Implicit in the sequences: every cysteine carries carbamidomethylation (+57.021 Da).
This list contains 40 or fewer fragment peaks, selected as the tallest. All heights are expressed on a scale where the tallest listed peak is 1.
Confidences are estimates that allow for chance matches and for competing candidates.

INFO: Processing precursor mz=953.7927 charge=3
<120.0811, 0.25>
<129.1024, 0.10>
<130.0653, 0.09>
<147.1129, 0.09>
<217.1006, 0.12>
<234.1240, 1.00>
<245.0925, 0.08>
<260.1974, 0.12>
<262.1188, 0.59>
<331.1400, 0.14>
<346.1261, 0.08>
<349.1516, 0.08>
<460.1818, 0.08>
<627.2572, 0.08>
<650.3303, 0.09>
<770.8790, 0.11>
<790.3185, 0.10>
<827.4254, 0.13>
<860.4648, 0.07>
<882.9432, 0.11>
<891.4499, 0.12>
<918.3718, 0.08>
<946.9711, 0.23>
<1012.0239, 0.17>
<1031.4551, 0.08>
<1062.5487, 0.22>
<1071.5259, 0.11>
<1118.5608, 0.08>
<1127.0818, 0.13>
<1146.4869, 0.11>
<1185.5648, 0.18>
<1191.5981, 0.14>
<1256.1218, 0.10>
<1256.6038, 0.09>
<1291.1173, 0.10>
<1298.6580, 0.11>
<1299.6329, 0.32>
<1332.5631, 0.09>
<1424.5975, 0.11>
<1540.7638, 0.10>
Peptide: NFSEEETLQQLNQLNSCHQEAVLK - 0.99
Calculated monoisotopic mass: 2858.3505 Da
Precursor error: +2.0 ppm
Intensity explained: 82%
Bond coverage: 14 of 23
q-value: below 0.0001
From protein: COMM domain-containing protein 8 (Commd8, Q9CZG3)
Neutral mass: 2858.356 Da
Order not fixed by the main ion series: N1-F2, L8-Q9, N12-Q13, S16-V22
Annotation: 147.1129 [y1], 260.1974 [y2], 1071.5259 [y9], 1185.5648 [y10], 1298.6580 [y11], 1540.7638 [y13], 770.8790 [y13 2+], 827.4254 [y14 2+], 891.4499 [y15 2+], 1012.0239 [y17 2+], 1062.5487 [y18 2+], 1127.0818 [y19 2+], 1191.5981 [y20 2+], 1256.1218 [y21 2+], 1299.6329 [y22 2+], 262.1188 [b2], 349.1516 [b3], 129.1024 [y1-H2O], 882.9432 [y15-NH3 2+], 946.9711 [y16-NH3 2+], 1118.5608 [y19-NH3 2+], 1291.1173 [y22-NH3 2+], 245.0925 [b2-NH3], 331.1400 [b3-H2O], 460.1818 [b4-H2O], 234.1240 [a2], 346.1261 [internal SEE], 120.0811 [Imm-F]
Probably co-isolated: WTCQWDLQYYECR (2+, m/z 954.40): 627.2572 [y4], 790.3185 [y5], 1146.4869 [y8], 1332.5631 [y9]

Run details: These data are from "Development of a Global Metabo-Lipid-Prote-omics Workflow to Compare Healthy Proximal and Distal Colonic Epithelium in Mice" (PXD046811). This sample is of Mus musculus origin. Conditions of this sample: genotype: wild type; health: healthy. The protease used was trypsin. Instrument = Q Exactive HF-X; fragmentation = HCD.